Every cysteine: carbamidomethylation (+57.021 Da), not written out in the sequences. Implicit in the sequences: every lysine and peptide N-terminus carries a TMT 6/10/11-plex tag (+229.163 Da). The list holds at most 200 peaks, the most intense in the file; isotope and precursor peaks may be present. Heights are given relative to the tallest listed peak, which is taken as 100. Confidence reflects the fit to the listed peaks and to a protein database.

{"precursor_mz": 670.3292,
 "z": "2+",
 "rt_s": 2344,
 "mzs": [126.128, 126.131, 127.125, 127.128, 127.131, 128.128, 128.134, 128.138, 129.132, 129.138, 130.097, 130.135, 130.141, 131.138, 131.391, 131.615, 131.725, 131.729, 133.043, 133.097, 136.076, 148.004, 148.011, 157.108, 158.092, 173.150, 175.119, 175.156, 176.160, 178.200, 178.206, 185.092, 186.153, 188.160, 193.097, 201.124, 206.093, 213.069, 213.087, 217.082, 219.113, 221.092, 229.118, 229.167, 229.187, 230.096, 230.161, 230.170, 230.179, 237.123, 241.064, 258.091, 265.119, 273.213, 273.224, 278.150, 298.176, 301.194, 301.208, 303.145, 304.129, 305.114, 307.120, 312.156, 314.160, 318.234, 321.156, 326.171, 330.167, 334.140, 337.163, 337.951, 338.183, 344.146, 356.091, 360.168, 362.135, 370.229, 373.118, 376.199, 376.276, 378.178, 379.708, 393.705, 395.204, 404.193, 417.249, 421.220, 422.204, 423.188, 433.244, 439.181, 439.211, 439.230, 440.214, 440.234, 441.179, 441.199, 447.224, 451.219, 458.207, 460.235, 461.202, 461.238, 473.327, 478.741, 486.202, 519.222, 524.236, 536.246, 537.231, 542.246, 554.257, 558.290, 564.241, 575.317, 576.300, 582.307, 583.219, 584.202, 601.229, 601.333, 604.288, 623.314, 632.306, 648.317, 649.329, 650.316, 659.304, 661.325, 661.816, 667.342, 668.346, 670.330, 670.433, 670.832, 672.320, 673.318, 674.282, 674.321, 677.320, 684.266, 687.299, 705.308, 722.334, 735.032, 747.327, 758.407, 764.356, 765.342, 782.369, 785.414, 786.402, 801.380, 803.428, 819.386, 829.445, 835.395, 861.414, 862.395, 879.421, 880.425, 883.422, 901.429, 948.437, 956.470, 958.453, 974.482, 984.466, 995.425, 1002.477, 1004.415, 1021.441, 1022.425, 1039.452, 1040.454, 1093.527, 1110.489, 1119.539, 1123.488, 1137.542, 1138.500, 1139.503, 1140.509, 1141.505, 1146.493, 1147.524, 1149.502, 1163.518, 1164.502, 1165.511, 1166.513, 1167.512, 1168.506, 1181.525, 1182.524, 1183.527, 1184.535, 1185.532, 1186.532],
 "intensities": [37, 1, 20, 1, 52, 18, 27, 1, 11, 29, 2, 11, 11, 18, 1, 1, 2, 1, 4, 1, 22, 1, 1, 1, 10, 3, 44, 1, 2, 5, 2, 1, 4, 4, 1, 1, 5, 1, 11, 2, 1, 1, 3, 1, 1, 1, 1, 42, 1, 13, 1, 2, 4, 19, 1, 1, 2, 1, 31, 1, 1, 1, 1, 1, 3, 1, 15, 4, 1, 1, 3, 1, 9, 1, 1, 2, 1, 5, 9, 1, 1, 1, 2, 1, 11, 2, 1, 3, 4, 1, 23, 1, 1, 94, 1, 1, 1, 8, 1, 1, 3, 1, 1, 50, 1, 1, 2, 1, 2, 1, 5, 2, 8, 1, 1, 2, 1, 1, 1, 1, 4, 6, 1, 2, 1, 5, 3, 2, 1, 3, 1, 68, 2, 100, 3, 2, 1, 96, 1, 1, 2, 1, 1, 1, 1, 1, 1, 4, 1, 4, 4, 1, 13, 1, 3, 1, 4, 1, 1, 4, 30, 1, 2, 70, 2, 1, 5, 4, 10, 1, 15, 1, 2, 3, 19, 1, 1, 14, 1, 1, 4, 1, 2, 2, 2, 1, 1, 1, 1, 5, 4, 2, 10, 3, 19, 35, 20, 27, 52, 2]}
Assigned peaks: 175.119 = y1 | 338.183 = y2 | 439.230 = y3 | 554.257 = y4 | 667.342 = y5 | 782.369 = y6 | 879.421 = y7 | 1039.452 = y8 | 301.208 = b1 | 461.238 = b2 | 558.290 = b3 | 673.318 = b4 | 786.402 = b5 | 901.429 = b6 | 1002.477 = b7 | 157.108 = y1-H2O | 158.092 = y1-NH3 | 321.156 = y2-NH3 | 421.220 = y3-H2O | 422.204 = y3-NH3 | 536.246 = y4-H2O | 537.231 = y4-NH3 | 649.329 = y5-H2O | 650.316 = y5-NH3 | 764.356 = y6-H2O | 765.342 = y6-NH3 | 861.414 = y7-H2O | 862.395 = y7-NH3 | 1021.441 = y8-H2O | 1022.425 = y8-NH3 | 883.422 = b6-H2O | 984.466 = b7-H2O | 1147.524 = b8-H2O | 273.213 = a1 | 433.244 = a2 | 758.407 = a5 | 974.482 = a7 | 661.325 = precursor-H2O²⁺ | 661.816 = precursor-NH3²⁺ | 670.330 = precursor²⁺ | 185.092 = internal PD-CO | 201.124 = internal DI-CO | 213.087 = internal PD | 217.082 = internal DT | 229.118 = internal DI | 230.096 = internal CP-CO | 237.123 = internal TY-CO | 258.091 = internal CP | 265.119 = internal TY | 312.156 = internal IDT-H2O | 326.171 = internal PDI | 330.167 = internal IDT | 344.146 = internal DID | 373.118 = internal CPD | 441.199 = internal PDID | 486.202 = internal CPDI | 542.246 = internal PDIDT | 705.308 = internal PDIDTY | 133.043 = Imm-C(cam) | 136.076 = Imm-Y | 230.170 = whole tag | 126.128 = tag reporter | 126.131 = tag reporter | 127.125 = tag reporter | 127.128 = tag reporter | 127.131 = tag reporter | 128.128 = tag reporter | 128.134 = tag reporter | 128.138 = tag reporter | 129.132 = tag reporter | 129.138 = tag reporter | 130.135 = tag reporter | 130.141 = tag reporter | 131.138 = tag reporter | 440.234 = y3+i | 668.346 = y5+i | 670.832 = precursor²⁺+i | 674.321 = b4+i | 880.425 = y7+i | 1040.454 = y8+i
Peptide: ACPDIDTYR, 99%
Modifications: only the fixed ones; Chemical formula: C54[13C]4H91N14[15N]O19S; Precursor error: -0.2 ppm; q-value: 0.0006; Protein match: Indolethylamine N-methyltransferase (Inmt, P40936); Location: 170-178; Organism: Mus musculus; Residues whose order the peaks leave open: none

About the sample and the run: This one is from Mus musculus. Sample details: run type: fraction series; material: liver; genotype: Hlcs floxed; time: 24 h fasted; tmt mix: eGFP-injected control and iCre-injected Hlcs liver knockout; fraction: 11. The sample was digested using trypsin. Which instrument and fragmentation? Orbitrap Fusion Lumos and HCD.